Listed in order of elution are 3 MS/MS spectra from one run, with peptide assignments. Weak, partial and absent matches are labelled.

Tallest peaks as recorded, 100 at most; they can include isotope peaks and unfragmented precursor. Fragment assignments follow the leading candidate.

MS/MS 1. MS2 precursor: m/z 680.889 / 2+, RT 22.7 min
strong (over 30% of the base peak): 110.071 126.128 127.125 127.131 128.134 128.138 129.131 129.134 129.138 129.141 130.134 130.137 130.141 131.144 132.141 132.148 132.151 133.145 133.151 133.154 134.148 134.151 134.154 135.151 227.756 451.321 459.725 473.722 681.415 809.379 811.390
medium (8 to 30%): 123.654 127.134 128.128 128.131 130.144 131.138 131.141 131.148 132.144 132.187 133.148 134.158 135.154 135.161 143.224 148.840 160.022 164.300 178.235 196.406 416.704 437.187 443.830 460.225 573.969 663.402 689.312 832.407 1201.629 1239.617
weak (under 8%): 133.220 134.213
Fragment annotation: -
Ranked matches: unassigned

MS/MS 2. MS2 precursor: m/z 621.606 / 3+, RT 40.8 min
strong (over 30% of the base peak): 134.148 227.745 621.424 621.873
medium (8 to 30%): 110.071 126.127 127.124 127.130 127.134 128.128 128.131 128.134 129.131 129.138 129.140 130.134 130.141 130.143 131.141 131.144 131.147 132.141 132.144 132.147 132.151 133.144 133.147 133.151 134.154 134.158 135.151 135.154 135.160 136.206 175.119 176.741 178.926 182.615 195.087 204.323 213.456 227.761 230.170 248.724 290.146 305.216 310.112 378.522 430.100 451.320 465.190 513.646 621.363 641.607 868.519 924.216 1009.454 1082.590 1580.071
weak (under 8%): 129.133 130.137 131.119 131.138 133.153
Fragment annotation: -
Ranked matches: unknown

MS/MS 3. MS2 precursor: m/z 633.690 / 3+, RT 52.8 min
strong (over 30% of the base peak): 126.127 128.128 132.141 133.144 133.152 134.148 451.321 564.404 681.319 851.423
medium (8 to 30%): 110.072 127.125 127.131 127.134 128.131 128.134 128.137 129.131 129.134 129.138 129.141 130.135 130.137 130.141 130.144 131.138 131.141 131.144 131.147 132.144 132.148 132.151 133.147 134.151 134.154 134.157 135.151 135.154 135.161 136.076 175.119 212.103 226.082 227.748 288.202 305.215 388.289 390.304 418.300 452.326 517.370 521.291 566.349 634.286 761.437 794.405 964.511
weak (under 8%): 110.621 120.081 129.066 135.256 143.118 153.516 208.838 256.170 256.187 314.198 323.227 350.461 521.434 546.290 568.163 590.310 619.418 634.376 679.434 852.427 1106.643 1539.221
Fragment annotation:
451.321,y1
133.152,tag reporter
851.423,b5
134.148,tag reporter
564.404,y2
681.319,b3
132.141,tag reporter
133.144,tag reporter
128.128,tag reporter
126.127,tag reporter
128.134,tag reporter
127.131,tag reporter
132.144,tag reporter
131.147,tag reporter
133.147,tag reporter
130.141,tag reporter
132.151,tag reporter
130.135,tag reporter
132.148,tag reporter
135.154,tag reporter
130.144,tag reporter
129.134,tag reporter
127.125,tag reporter
131.144,tag reporter
129.131,tag reporter
131.141,tag reporter
135.161,tag reporter
127.134,tag reporter
134.154,tag reporter
134.151,tag reporter
129.138,tag reporter
128.131,tag reporter
131.138,tag reporter
134.157,tag reporter
128.137,tag reporter
130.137,tag reporter
135.151,tag reporter
129.141,tag reporter
794.405,b4
305.215,whole tag
964.511,b6
521.291,b2
452.326,y1 13C
852.427,b5 13C
Ranked matches: {"[+304.2071]-SEC[+57.0215]IGLENQIK[+304.2071]": "95%"}

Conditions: The sample was prepared from Homo sapiens. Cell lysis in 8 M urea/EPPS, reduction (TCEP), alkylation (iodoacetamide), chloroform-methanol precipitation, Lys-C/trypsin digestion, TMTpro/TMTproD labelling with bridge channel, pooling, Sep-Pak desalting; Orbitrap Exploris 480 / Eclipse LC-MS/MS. Experimental condition: material: cells. Digestion: trypsin. The method of fragmentation was HCD.